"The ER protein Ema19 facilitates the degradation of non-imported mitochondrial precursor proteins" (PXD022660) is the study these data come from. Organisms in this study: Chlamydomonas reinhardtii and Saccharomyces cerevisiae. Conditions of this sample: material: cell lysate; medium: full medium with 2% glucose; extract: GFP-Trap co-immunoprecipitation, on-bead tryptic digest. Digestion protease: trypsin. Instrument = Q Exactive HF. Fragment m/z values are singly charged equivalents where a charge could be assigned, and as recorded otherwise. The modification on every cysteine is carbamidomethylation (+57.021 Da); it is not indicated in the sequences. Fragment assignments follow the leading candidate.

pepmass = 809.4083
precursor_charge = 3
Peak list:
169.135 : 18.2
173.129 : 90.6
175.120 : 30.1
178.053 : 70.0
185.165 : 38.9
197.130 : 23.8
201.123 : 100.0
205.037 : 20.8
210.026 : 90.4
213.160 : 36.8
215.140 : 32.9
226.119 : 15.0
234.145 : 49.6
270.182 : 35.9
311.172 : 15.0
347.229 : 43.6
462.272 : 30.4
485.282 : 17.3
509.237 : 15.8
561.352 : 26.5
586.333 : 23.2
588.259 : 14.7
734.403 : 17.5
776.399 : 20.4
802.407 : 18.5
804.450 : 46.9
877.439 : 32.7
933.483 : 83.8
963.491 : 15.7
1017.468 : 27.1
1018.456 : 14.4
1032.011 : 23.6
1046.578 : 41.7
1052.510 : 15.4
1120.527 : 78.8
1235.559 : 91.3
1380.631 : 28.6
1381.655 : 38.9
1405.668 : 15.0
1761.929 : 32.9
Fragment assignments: {"y2": 234.145, "y3": 347.229, "y5": 561.352, "y7": 804.450, "y8": 933.483, "y9": 1046.578, "y17++": 1032.011, "b2": 201.123, "b11": 1380.631, "b9-H2O": 1120.527, "a2": 173.129, "internal TI-H2O": 197.130, "internal TI": 215.140}
Rank 1: SLYPDRW(+31.99)TSLELEDQTIISK, very weak